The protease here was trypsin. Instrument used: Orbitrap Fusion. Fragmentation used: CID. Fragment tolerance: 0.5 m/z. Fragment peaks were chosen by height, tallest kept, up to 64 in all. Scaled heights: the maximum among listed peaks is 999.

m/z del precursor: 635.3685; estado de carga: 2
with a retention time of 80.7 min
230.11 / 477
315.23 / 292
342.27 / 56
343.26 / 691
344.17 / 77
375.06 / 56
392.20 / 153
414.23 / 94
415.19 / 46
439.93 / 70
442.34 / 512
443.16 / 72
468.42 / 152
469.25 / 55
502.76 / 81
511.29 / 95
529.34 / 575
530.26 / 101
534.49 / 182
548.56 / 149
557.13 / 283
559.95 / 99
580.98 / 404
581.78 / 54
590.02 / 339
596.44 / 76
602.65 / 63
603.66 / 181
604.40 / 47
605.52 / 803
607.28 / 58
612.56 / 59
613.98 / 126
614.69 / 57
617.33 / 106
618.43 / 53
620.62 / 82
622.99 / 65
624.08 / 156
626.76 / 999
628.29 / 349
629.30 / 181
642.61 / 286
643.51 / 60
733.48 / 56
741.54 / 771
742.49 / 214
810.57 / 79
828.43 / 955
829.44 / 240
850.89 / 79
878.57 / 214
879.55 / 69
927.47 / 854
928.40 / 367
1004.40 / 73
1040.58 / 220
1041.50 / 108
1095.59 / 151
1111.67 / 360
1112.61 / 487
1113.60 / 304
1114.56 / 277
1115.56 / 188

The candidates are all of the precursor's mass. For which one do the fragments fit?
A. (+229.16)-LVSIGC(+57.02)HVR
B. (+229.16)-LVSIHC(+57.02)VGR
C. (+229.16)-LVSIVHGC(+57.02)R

Select C ((+229.16)-LVSIVHGC(+57.02)R).

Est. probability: 99%
Fragment annotation: parent-18^2 626.76, y7 828.43, y8 927.47, b5 or y6 741.54, b1 343.26, b3 or y4 529.34, b2 442.34, y8+i 928.40, y5 628.29, a1 315.23, y7+i 829.44, b6 878.57, y5+i 629.30, y3 392.20, b7^2 468.42, b8 1095.59, b8^2 548.56, b3-18 511.29, b2+i 443.16, b6^2 439.93, b6+i 879.55, y3-17 375.06